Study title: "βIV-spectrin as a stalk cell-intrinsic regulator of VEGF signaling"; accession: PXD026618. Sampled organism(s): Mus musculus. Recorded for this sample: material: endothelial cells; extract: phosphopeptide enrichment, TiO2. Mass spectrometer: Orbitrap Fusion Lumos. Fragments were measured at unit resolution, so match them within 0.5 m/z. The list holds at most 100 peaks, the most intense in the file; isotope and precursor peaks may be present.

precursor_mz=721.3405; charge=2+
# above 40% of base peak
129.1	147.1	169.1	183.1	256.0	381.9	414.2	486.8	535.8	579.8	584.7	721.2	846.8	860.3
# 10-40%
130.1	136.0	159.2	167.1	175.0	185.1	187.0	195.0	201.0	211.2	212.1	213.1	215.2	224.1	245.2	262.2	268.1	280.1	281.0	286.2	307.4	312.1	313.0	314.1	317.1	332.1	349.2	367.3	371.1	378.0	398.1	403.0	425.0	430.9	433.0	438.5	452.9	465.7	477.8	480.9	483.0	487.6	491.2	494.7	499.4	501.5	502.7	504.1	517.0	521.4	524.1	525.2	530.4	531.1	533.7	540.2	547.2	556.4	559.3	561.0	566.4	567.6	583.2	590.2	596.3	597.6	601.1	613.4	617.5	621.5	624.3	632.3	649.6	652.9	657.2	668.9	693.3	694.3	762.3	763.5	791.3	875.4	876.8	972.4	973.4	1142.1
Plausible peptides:
* VSSPLS[+79.9663]PLS[+79.9663]PGIK, 95%
Mods: phosphorylation on S6 and phosphorylation on S9
Elemental formula: C58H102N14O24P2
Theoretical neutral mass: 1440.6667 Da
Precursor mass error: -0.2 ppm
Bonds covered: 7 of 12
Protein match: CTTNBP2 N-terminal-like protein (Cttnbp2nl, Q99LJ0)
Protein positions: 554-566
Measured neutral mass: 1440.666 Da
Order taken from the database: V1-S2, L5-S6, P7-S9, G11-I12
Identified fragments:
y1-H2O 129.1
y1 147.1
a2 159.2
b2-H2O 169.1
b2 187.0
b3-H2O 256.0
y3 317.1
b4 371.1
y4 414.2
y10^2 584.7
y6-H3PO4 596.3
y7-H3PO4 693.3
y7 791.3
y8-H3PO4 860.3
y9-H3PO4 973.4